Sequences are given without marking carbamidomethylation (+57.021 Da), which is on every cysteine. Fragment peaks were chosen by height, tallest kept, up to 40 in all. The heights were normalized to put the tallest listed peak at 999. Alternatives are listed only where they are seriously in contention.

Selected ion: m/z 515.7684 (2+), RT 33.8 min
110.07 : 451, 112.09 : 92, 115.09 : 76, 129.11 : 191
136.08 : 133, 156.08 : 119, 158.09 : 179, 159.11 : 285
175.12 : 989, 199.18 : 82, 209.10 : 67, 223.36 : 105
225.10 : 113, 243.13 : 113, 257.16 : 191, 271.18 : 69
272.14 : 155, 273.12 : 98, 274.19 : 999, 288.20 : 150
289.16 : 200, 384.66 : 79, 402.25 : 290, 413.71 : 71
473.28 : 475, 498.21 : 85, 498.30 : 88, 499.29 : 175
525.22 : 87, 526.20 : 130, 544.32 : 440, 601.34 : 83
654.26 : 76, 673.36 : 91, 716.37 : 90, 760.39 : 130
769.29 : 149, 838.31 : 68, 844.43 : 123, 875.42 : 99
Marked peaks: y1 = 175.12, y5 = 601.34, y6 = 716.37, y7 = 844.43, y1-NH3 = 158.09, y7-H2O^2 = 413.71, a2 = 159.11, Imm-R-NH3 = 112.09
Best hit: SVQDNALQR
Match probability: 98%
Molecular formula: C41H71N15O16
Theoretical neutral mass: 1029.5203 Da
Bonds covered: 4 of 8
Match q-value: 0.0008
From protein: Myotubularin-related protein 5 (SBF1, O95248)
Position in protein: 1175-1183
Protein's organism: Homo sapiens
Order not fixed by the main ion series: S1-V2, N5-Q8

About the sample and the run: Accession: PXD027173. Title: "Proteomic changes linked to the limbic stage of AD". The sample material stems from Homo sapiens. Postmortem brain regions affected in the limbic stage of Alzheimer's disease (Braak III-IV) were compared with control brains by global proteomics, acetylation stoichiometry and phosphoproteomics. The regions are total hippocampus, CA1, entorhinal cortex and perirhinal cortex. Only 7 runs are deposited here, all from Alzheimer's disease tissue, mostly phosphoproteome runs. Recorded for this sample: material: brain tissue, entorhinal cortex; clinical group: Alzheimer's disease (Braak stage III-IV); extract: NAS-d3 chemical acetylation, unenriched peptides (global proteome and acetylome). The sample was digested using trypsin. The instrument in this experiment was Q Exactive HF; ions were fragmented by HCD.